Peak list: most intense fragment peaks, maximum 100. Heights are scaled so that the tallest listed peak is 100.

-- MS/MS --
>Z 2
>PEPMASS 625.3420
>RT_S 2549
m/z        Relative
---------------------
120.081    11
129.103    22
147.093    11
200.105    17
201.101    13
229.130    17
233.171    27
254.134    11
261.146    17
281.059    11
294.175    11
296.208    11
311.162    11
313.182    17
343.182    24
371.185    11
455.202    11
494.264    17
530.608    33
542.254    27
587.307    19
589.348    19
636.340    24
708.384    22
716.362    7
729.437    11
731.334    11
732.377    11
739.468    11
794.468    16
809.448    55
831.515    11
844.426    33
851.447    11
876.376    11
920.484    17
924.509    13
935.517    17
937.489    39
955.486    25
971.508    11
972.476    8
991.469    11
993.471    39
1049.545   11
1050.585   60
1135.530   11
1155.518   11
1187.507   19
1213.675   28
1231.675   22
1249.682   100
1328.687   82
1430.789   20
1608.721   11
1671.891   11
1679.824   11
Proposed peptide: AQLQTTLAEFK
Chance of being right: 99%
Modified residues: none
Calculated mass: 1248.6714 Da
Explained intensity: 32%
Bond coverage: 5 of 10
Protein's organism: Mus musculus
Order not fixed by the main ion series: A1-Q2, T6-L7, A8-K11
Interpreted peaks: 494.264 -> y(4) | 708.384 -> y(6) +TL | 809.448 -> y(7) +T | 937.489 -> y(8) +Q | 1050.585 -> y(9) +L | 200.105 -> b(2) +AQ | 313.182 -> b(3) +L | 129.103 -> y(1)-H2O | 920.484 -> y(8)-NH3 | 1249.682 -> prec | 120.081 -> immonium F

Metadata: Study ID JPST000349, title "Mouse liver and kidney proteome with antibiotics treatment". The sample was sourced from Mus musculus. Experimental condition: material: liver. The protein sample was treated with trypsin for digestion. Note that the instrument was TripleTOF 5600.